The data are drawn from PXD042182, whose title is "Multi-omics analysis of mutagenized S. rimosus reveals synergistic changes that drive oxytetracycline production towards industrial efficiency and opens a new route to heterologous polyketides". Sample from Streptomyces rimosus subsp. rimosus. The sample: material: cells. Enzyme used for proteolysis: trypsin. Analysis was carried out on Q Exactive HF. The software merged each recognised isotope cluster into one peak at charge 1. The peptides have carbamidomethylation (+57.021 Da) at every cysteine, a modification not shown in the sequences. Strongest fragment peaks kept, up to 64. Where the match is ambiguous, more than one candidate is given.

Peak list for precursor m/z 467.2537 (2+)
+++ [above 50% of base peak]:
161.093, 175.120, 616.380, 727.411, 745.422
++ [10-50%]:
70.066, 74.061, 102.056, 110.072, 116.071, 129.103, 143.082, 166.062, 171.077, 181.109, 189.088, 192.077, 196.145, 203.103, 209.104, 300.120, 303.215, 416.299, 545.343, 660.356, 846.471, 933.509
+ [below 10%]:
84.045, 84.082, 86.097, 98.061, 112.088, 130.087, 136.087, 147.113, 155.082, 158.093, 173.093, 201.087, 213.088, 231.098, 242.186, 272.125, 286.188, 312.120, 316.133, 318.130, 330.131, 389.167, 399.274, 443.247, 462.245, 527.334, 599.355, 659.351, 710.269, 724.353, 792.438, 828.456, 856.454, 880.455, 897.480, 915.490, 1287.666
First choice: STEAELKR
ID confidence: 0.99
Modified residues: none; Mass error: +0.1 ppm; Backbone bonds with an ion: 7 of 7; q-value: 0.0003; Source protein: Transaldolase (tal2, A0ABY3ZE15); Location: 359-366; Protein's organism: Streptomyces rimosus; Precursor neutral mass: 932.493 Da; Order not fixed by the main ion series: none
Explained peaks: 745.422 y6, 616.380 y5, 161.093 a2, 727.411 y6-H2O, 175.120 y1, 171.077 b2-H2O, 189.088 b2, 545.343 y4, 102.056 imm(E), 933.509 prec, 846.471 y7, 416.299 y3, 300.120 b3-H2O, 303.215 y2, 203.103 internal TE-CO, 74.061 imm(T), 231.098 internal TE, 318.130 b3, 86.097 imm(L/I), 84.082 imm(K-NH3), 201.087 internal EA, 84.045 imm(E-H2O), 213.088 internal TE-H2O, 828.456 y7-H2O, 112.088 imm(R-NH3), 173.093 internal EA-CO, 330.131 internal EAE, 389.167 b4, 286.188 y2-NH3, 242.186 internal LK, 312.120 internal EAE-H2O, 399.274 y3-NH3, 599.355 y5-NH3, 527.334 y4-H2O, 158.093 y1-NH3